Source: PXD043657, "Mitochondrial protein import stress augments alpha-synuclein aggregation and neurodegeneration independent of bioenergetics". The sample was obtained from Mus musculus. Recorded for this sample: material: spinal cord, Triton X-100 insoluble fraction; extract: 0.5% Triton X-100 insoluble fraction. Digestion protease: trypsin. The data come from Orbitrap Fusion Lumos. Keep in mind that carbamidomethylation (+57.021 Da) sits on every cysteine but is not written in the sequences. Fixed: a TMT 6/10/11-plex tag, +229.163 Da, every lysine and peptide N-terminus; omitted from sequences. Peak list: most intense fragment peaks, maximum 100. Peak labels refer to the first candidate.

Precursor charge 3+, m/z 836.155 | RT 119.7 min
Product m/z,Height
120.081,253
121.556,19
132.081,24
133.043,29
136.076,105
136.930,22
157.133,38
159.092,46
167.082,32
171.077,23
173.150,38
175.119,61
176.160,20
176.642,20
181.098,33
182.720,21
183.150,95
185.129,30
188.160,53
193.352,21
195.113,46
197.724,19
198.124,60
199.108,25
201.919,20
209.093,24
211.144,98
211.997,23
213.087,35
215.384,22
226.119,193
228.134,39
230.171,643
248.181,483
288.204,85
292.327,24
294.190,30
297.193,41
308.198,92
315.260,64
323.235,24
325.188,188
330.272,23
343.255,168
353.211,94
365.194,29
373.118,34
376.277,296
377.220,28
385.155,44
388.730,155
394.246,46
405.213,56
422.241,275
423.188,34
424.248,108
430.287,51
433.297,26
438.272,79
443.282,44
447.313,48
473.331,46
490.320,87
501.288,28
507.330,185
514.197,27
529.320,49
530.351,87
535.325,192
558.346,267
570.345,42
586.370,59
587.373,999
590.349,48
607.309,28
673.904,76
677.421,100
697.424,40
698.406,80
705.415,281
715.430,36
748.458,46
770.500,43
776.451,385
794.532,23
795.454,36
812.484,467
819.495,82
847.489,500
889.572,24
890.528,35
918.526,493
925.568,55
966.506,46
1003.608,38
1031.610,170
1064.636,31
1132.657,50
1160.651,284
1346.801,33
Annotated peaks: 376.28 = y1 +K | 490.32 = y2 +N | 587.37 = y3 +P | 294.19 = y3^2 | 715.43 = y4 +Q | 812.48 = y5 +P | 925.57 = y6 +L | 1346.80 = y10 | 673.90 = y10^2 | 343.26 = b1 +L | 430.29 = b2 +S | 558.35 = b3 +Q | 705.42 = b4 +F | 776.45 = b5 +A | 847.49 = b6 +A | 918.53 = b7 +A | 1031.61 = b8 +L | 1160.65 = b9 +E | 570.35 = y3-NH3 | 697.42 = y4-H2O | 698.41 = y4-NH3 | 795.45 = y5-NH3 | 315.26 = a1 | 530.35 = a3 | 677.42 = a4 | 748.46 = a5 | 819.50 = a6 | 890.53 = a7 | 1132.66 = a9 | 157.13 = internal-AL-CO | 183.15 = internal-PL-CO | 185.13 = internal-AL | 195.11 = internal-PP | 198.12 = internal-PQ-CO | 211.14 = internal-PL | 226.12 = internal-PQ | 228.13 = internal-LN | 308.20 = internal-PPL | 325.19 = internal-PLN | 422.24 = internal-PPLN | 438.27 = internal-PLNL | 535.33 = internal-PPLNL | 120.08 = imm. F | 230.17 = whole tag
Match: LSQFAAALEPPLNLPQPNK
Assignment confidence: confident
Other contenders: nothing close
Theoretical neutral mass: 2505.4361 Da; Explained intensity: 73%; Bond coverage: 15 of 18; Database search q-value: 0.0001; Taxon: Mus musculus; Order taken from the database: P10-N13